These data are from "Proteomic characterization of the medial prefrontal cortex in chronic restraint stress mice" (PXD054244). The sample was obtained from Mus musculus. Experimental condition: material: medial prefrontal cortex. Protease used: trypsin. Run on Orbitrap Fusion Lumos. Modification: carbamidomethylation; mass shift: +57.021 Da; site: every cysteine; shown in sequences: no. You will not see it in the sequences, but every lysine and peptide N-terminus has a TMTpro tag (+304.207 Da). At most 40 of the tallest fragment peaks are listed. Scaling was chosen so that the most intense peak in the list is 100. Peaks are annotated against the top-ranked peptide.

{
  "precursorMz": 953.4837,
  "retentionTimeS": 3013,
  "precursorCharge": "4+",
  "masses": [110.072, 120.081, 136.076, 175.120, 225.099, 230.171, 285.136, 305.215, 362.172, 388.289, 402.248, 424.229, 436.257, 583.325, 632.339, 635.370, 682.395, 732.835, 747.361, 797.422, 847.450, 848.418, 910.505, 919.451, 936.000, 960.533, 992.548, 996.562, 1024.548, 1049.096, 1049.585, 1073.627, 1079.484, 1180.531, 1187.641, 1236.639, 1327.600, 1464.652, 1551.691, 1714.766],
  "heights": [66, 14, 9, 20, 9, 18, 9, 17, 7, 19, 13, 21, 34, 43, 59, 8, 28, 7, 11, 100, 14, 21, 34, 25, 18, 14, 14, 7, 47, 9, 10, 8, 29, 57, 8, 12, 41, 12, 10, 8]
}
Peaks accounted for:
immonium H: 110.072
immonium F: 120.081
immonium Y: 136.076
y1: 175.120
int(SH): 225.099
int(HF): 285.136
whole tag: 305.215
int(FVD): 362.172
y3: 402.248
b1: 436.257
b2: 583.325
y5: 632.339
int(SDK): 635.370
b3: 682.395
y12++: 732.835
y6: 747.361
b4: 797.422
int(PDSDK): 847.450
y7: 848.418
b5: 910.505
y8: 919.451
b11++: 936.000
int(PDSDKI): 960.533
b12++: 992.548
b6: 1024.548
y9: 1079.484
y10: 1180.531
b8: 1236.639
y11: 1327.600
y12: 1464.652
y13: 1551.691
y14: 1714.766
Top hit: MFVDLNPDSDKIIYSHFTCATDTENIR, probability 99%
Modifications: only the fixed ones
Monoisotopic mass: 3809.8890 Da
Error: +4.4 ppm
Bond coverage: 21 of 26
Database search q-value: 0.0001